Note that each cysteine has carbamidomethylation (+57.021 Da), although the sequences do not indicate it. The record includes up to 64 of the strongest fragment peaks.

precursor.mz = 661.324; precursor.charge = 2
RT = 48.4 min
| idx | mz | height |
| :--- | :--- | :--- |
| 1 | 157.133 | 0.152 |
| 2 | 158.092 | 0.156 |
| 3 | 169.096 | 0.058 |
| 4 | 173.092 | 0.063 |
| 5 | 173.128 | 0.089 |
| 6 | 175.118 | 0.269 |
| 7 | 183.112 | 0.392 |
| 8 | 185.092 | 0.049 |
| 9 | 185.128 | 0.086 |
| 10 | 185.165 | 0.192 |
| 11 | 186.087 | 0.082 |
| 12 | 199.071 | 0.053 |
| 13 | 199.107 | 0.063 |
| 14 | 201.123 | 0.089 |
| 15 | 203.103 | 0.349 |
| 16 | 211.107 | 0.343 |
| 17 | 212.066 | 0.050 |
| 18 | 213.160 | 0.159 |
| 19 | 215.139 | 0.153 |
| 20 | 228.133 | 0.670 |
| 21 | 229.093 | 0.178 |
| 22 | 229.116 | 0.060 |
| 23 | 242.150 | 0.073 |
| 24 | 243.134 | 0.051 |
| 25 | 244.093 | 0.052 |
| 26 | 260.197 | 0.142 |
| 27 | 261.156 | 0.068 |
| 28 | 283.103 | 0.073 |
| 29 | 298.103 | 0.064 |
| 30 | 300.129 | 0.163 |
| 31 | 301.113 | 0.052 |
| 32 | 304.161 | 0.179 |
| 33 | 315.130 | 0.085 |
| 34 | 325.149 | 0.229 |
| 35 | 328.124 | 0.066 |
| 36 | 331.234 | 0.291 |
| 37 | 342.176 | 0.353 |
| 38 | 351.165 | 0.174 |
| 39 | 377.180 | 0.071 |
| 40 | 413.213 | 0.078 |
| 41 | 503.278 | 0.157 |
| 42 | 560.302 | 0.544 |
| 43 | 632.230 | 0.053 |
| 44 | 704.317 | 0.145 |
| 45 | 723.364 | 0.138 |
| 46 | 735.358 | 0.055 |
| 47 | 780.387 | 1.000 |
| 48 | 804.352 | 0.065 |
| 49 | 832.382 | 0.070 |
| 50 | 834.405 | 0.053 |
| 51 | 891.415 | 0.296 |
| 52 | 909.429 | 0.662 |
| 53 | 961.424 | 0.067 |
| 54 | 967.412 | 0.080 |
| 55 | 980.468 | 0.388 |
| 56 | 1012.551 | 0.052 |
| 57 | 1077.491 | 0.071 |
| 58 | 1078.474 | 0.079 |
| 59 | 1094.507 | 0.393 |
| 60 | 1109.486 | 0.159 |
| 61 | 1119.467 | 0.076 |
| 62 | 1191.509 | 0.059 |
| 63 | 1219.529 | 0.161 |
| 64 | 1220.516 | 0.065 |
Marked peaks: 260.197 -> y2 +LK; 331.234 -> y3 +A; 503.278 -> y5 +GD; 560.302 -> y6 +G; 723.364 -> y7 +Y; 780.387 -> y8 +G; 909.429 -> y9 +E; 980.468 -> y10 +A; 1094.507 -> y11 +N; 228.133 -> b2 +LN; 342.176 -> b3 +N; 413.213 -> b4 +A; 891.415 -> y9-H2O; 1077.491 -> y11-NH3; 211.107 -> b2-NH3; 325.149 -> b3-NH3; 157.133 -> int AL-CO; 158.092 -> int NA-CO; 185.128 -> int AL; 186.087 -> int NA; 229.093 -> int NN; 244.093 -> int GDA; 300.129 -> int NNA; 301.113 -> int GGDA; 315.130 -> int NAE
Top candidate: LNNAEGYGGDALK
P(correct): 99%
Modifications: none
Molecular formula: C56H88N16O21
Bond coverage: 9 of 12

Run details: Peptides were produced with trypsin as the protease. The mass spectrometer used was Q Exactive, with HCD as the fragmentation method.